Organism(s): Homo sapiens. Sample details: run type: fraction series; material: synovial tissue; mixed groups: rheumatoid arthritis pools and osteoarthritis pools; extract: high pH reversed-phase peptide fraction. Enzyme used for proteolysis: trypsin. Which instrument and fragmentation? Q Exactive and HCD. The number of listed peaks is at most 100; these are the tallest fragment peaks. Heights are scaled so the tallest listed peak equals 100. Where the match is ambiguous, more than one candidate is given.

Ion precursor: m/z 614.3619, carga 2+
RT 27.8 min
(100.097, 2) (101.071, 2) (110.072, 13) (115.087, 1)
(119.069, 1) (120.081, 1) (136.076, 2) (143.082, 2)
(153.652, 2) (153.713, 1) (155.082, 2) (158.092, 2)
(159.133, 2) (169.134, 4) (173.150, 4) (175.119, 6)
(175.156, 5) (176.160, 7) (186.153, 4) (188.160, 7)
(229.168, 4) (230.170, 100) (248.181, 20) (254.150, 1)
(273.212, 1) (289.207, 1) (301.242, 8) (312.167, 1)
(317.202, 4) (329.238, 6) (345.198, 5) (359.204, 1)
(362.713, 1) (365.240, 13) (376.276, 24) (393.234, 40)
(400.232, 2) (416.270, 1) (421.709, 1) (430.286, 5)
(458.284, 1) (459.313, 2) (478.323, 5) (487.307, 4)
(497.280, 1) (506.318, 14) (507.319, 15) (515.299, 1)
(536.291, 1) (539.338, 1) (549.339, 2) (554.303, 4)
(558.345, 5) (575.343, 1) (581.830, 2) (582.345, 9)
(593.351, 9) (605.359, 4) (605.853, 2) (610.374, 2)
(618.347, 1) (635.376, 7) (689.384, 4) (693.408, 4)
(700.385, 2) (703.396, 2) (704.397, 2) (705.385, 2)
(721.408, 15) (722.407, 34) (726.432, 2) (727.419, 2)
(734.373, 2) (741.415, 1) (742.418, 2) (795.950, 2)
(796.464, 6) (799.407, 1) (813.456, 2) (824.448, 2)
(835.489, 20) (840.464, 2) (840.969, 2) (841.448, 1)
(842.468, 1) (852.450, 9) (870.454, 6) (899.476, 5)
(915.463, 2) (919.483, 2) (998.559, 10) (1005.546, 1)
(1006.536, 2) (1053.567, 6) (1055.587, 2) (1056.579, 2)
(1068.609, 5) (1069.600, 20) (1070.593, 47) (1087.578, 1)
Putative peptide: (+229.16)-VSAAMYK(+229.16)
Conf.: 90%
Modified residues: a TMT 6/10/11-plex tag on the N-terminus and a TMT 6/10/11-plex tag on K7
Molecular formula: C50[13C]8H96N10[15N]2O14S
Theoretical neutral mass: 1226.7099 Da
Mass error: -0.5 ppm
Explained intensity: 28%
Bonds covered: 6 of 6
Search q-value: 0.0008
Source protein: Cytoplasmic FMR1-interacting protein 1 (CYFIP1, Q7L576)
Organism: Homo sapiens
Measured neutral mass: 1226.709 Da
Identified fragments:
230.170: whole tag
376.276: y1
852.450: b6
301.242: a1
329.238: b1
899.476: y6
558.345: b4
605.359: parent-H2O++
487.307: b3
689.384: b5
824.448: a6
605.853: parent-NH3++
459.313: a3
136.076: imm. Y
416.270: b2
741.415: y4
539.338: y2